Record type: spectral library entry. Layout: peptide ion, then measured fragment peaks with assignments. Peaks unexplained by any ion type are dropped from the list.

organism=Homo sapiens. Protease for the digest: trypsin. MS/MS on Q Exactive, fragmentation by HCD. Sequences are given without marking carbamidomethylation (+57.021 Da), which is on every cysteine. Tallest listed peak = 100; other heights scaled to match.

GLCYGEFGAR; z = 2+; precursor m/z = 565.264
102.06	38 <immonium E>
120.08	100 <immonium F>
133.04	96 <immonium C(cam)>
136.08	89 <immonium Y>
143.12	71 <a2>
171.11	33 <b2>
175.12	63 <y1>
303.18	13 <y3>
331.14	24 <b3>
450.25	27 <y4>
636.31	78 <y6>
799.38	61 <y7>
959.40	31 <y8>
Probability correct: 0.99

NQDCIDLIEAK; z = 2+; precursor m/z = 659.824
102.06	23 <immonium E>
129.10	97 <y1-18>
130.09	51 <y1-17>
147.11	100 <y1>
201.12	39 <y2-17>
218.15	57 <y2>
226.08	61 <b2-17>
243.11	55 <b2>
329.19	39 <y3-18>
347.19	48 <y3>
460.28	25 <y4>
688.39	49 <y6>
961.51	24 <y8>
1076.53	44 <y9>
Probability correct: 0.99

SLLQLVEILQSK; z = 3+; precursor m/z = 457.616
101.07	23 <immonium Q>
102.06	29 <immonium E>
129.10	23 <y1-18>
130.09	16 <y1-17>
147.11	19 <y1>
173.13	100 <a2>
185.17	13 <int(LV-28)>
199.18	12 <int(LL-28)>
201.12	63 <b2>
213.16	11 <int(LV)>
214.16	11 <int(LQ-28)>
215.14	18 <int(EI-28)>
225.12	12 <int(EI-18)>
227.18	12 <int(LL)>
229.12	14 <int(VE)>
234.15	47 <y2>
242.15	97 <int(LQ)>
243.13	16 <int(EI)>
296.20	16 <b3-18>
314.21	27 <b3>
329.18	11 <int(LQS)>
342.20	10 <int(LVE)>
344.19	28 <y3-18>
345.18	34 <y3-17>
355.24	30 <int(LLQ)>
362.20	33 <y3>
424.26	16 <b4-18>
425.24	9 <b4-17>
442.27	37 <b4>
475.29	69 <y4>
520.31	9 <y9-18^2+>
527.35	11 <a5>
537.34	9 <b5-18>
555.35	29 <b5>
588.37	37 <y5>
699.41	25 <y6-18>
717.42	59 <y6>
816.49	12 <y7>
Probability correct: 0.99

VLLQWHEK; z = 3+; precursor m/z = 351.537
101.07	27 <immonium Q>
102.06	20 <immonium E>
110.07	73 <immonium H>
129.10	42 <y1-18>
130.09	24 <y1-17>
147.11	30 <y1>
159.09	24 <immonium W>
185.17	100 <a2>
213.16	20 <b2>
258.15	20 <y2-18>
276.16	16 <y2>
355.18	19 <y5-18^2+>
355.67	35 <y5-17^2+>
413.22	55 <y3>
420.72	20 <y6^2+>
435.18	17 <int(WHE-18)>
452.20	12 <int(QWH)>
453.19	20 <int(WHE)>
599.30	60 <y4>
709.34	22 <y5-18>
710.33	42 <y5-17>
727.35	38 <y5>
840.44	19 <y6>
Probability correct: 0.99

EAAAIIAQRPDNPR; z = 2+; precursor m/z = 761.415
175.12	20 <y1>
272.13	9 <b3>
272.17	19 <y2>
325.15	7 <b4-18>
343.16	17 <b4>
386.22	100 <y3>
456.25	12 <b5>
598.30	13 <y5>
696.89	12 <y13^2+>
737.37	7 <y6-17>
752.41	35 <p-18^2+>
936.46	17 <y8-17>
1049.56	13 <y9-17>
1136.61	70 <b11>
1250.64	9 <b12>
Probability correct: 0.99

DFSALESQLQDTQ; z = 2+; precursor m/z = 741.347
101.07	34 <immonium Q>
102.06	17 <immonium E>
120.08	65 <immonium F>
130.05	46 <y1-17>
147.08	100 <y1>
159.08	9 <int(SA)>
185.13	12 <int(AL)>
215.14	13 <int(LE-28)>
216.10	20 <int(SQ)>
217.08	8 <int(ES)>
225.12	8 <int(LE-18)>
230.11	23 <y2-18>
231.10	16 <y2-17>
235.11	48 <a2>
242.15	32 <int(QL)>
243.13	13 <int(LE)>
244.09	12 <int(QD)>
248.13	44 <y2>
263.10	31 <b2>
329.18	13 <int(SQL)>
332.13	34 <b3-18>
345.14	27 <y3-18>
350.14	14 <b3>
357.18	12 <int(LQD)>
403.16	34 <b4-18>
421.18	18 <b4>
458.22	11 <int(LESQ)>
473.20	11 <y4-18>
491.21	14 <y4>
534.26	14 <b5>
586.29	9 <y5-18>
604.29	9 <y5>
663.30	9 <b6>
Probability correct: 0.99